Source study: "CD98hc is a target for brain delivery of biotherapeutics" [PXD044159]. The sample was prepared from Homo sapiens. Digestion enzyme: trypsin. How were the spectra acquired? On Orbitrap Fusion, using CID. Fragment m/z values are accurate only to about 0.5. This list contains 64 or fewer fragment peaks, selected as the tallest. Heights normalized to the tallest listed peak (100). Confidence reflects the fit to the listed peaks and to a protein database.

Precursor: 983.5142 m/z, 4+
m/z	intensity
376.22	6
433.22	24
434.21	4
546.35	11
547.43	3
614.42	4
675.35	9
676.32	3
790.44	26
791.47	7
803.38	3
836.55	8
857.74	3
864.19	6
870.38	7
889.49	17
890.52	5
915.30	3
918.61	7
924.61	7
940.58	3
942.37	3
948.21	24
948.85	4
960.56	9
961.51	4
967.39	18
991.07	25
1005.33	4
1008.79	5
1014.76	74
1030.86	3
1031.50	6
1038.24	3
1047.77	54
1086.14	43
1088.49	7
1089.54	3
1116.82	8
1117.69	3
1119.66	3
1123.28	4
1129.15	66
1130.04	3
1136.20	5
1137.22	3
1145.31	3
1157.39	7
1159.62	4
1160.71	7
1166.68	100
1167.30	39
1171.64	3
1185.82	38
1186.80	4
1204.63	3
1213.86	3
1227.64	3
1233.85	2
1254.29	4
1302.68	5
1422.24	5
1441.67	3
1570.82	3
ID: [TMT6plex]-WSGPLSLQEVDEQPQHPLHVTYAGAAVDELGK[TMT6plex] with an M+1 precursor
Probability correct: 85%
Theoretical neutral mass: 3929.0365 Da; Source protein: Phosphatidylethanolamine-binding protein 1 (PEBP1, P30086); Protein positions: 8-39; Observed mass: 3930.028 Da (M+1 peak); Order taken from the database: W1-E9, D11-Q13, P14-L18, T21-Y22
Fragment annotation:
376.22 y1
433.22 y2
546.35 y3
675.35 y4
790.44 y5
889.49 y6
960.56 y7
1088.49 y9
1159.62 y10
1116.82 y19²⁺
1302.68 y22²⁺
1227.64 b9
1136.20 b18²⁺
1204.63 b19²⁺
1254.29 b20²⁺
948.21 b23³⁺
967.39 b24³⁺
991.07 b25³⁺
1014.76 b26³⁺
1047.77 b27³⁺
1086.14 b28³⁺
1129.15 b29³⁺
1166.68 b30³⁺
1185.82 b31³⁺
434.21 y2 M+1
547.43 y3 M+1
676.32 y4 M+1
791.47 y5 M+1
890.52 y6 M+1
961.51 y7 M+1
1089.54 y9 M+1